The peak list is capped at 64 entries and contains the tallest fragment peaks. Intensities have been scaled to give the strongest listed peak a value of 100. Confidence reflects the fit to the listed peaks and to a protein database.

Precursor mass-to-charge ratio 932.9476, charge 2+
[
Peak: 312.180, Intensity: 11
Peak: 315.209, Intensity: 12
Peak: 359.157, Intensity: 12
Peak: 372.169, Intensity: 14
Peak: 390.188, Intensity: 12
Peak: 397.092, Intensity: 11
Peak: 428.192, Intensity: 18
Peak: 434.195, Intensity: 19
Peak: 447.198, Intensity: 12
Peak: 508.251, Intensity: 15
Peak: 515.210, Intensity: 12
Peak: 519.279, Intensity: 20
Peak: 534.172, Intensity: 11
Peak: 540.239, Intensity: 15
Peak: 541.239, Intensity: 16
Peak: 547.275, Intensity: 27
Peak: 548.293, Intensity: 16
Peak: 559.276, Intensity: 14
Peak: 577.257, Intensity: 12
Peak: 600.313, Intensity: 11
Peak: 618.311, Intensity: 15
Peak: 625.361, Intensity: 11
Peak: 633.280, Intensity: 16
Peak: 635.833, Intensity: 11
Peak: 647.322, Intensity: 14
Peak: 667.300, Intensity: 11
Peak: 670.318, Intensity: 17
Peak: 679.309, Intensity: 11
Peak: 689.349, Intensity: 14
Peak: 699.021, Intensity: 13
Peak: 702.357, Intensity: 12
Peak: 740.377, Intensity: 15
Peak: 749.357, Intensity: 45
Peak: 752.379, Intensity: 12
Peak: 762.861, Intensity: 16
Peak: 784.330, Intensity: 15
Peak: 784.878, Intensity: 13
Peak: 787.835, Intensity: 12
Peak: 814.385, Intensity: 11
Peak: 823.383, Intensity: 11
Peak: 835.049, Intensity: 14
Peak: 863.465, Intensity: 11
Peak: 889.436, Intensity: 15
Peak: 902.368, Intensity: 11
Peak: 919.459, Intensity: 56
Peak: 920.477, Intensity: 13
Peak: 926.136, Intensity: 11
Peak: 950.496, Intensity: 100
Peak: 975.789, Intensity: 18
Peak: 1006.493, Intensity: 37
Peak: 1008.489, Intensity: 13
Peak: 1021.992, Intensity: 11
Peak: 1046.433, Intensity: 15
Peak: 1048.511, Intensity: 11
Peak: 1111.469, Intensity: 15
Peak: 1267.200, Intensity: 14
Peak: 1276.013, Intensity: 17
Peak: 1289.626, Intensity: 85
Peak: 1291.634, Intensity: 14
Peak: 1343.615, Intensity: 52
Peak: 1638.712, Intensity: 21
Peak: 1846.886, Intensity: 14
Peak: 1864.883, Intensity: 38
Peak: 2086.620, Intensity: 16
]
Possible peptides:
#1 SSLNSSPWSGLMALGN[Deamidated]SR - 0.85
#2 another sequence or form - 0.15
Mods: deamidation on N16
Formula: C78H125N23O28S
Precursor mass error: +1.1 ppm
Matched intensity: 30%
Cleavages seen: 8 of 17
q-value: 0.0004
Protein: Dolichyl-diphosphooligosaccharide--protein glycosyltransferase subunit STT3B (Stt3b, Q3TDQ1)
Residues: 13-30
Organism: Mus musculus
Precursor neutral mass: 1863.881 Da
Stretches of unproven order: S2-S6, P7-W8, G10-L11, G15-R18
Matched peaks:
[
Peak: 312.180, Intensity: 11 (unassigned)
Peak: 315.209, Intensity: 12 (unassigned)
Peak: 359.157, Intensity: 12 (unassigned)
Peak: 372.169, Intensity: 14 (unassigned)
Peak: 390.188, Intensity: 12 (unassigned)
Peak: 397.092, Intensity: 11 (unassigned)
Peak: 428.192, Intensity: 18 (PWSG internal)
Peak: 434.195, Intensity: 19 (y4)
Peak: 447.198, Intensity: 12 (unassigned)
Peak: 508.251, Intensity: 15 (unassigned)
Peak: 515.210, Intensity: 12 (unassigned)
Peak: 519.279, Intensity: 20 (unassigned)
Peak: 534.172, Intensity: 11 (unassigned)
Peak: 540.239, Intensity: 15 (unassigned)
Peak: 541.239, Intensity: 16 (unassigned)
Peak: 547.275, Intensity: 27 (y5)
Peak: 548.293, Intensity: 16 (unassigned)
Peak: 559.276, Intensity: 14 (unassigned)
Peak: 577.257, Intensity: 12 (unassigned)
Peak: 600.313, Intensity: 11 (y6-18)
Peak: 618.311, Intensity: 15 (y6)
Peak: 625.361, Intensity: 11 (unassigned)
Peak: 633.280, Intensity: 16 (unassigned)
Peak: 635.833, Intensity: 11 (unassigned)
Peak: 647.322, Intensity: 14 (unassigned)
Peak: 667.300, Intensity: 11 (unassigned)
Peak: 670.318, Intensity: 17 (unassigned)
Peak: 679.309, Intensity: 11 (unassigned)
Peak: 689.349, Intensity: 14 (unassigned)
Peak: 699.021, Intensity: 13 (unassigned)
Peak: 702.357, Intensity: 12 (unassigned)
Peak: 740.377, Intensity: 15 (unassigned)
Peak: 749.357, Intensity: 45 (y7)
Peak: 752.379, Intensity: 12 (unassigned)
Peak: 762.861, Intensity: 16 (unassigned)
Peak: 784.330, Intensity: 15 (unassigned)
Peak: 784.878, Intensity: 13 (unassigned)
Peak: 787.835, Intensity: 12 (unassigned)
Peak: 814.385, Intensity: 11 (unassigned)
Peak: 823.383, Intensity: 11 (unassigned)
Peak: 835.049, Intensity: 14 (unassigned)
Peak: 863.465, Intensity: 11 (unassigned)
Peak: 889.436, Intensity: 15 (y17(2+))
Peak: 902.368, Intensity: 11 (unassigned)
Peak: 919.459, Intensity: 56 (y9)
Peak: 920.477, Intensity: 13 (unassigned)
Peak: 926.136, Intensity: 11 (unassigned)
Peak: 950.496, Intensity: 100 (unassigned)
Peak: 975.789, Intensity: 18 (unassigned)
Peak: 1006.493, Intensity: 37 (y10)
Peak: 1008.489, Intensity: 13 (unassigned)
Peak: 1021.992, Intensity: 11 (unassigned)
Peak: 1046.433, Intensity: 15 (unassigned)
Peak: 1048.511, Intensity: 11 (unassigned)
Peak: 1111.469, Intensity: 15 (unassigned)
Peak: 1267.200, Intensity: 14 (unassigned)
Peak: 1276.013, Intensity: 17 (unassigned)
Peak: 1289.626, Intensity: 85 (y12)
Peak: 1291.634, Intensity: 14 (unassigned)
Peak: 1343.615, Intensity: 52 (unassigned)
Peak: 1638.712, Intensity: 21 (unassigned)
Peak: 1846.886, Intensity: 14 (unassigned)
Peak: 1864.883, Intensity: 38 (p)
Peak: 2086.620, Intensity: 16 (unassigned)
]

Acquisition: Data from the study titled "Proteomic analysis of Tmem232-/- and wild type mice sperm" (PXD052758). The sample was prepared from Mus musculus. Sample details: material: sperm from caudal epididymis; time: 8 weeks old; multiplexed genotypes: Tmem232 knockout and wild type. For digestion, trypsin was used. Spectra were acquired on timsTOF Pro. Multiply charged fragments may be listed at their singly charged m/z, since the data were charge-deconvoluted.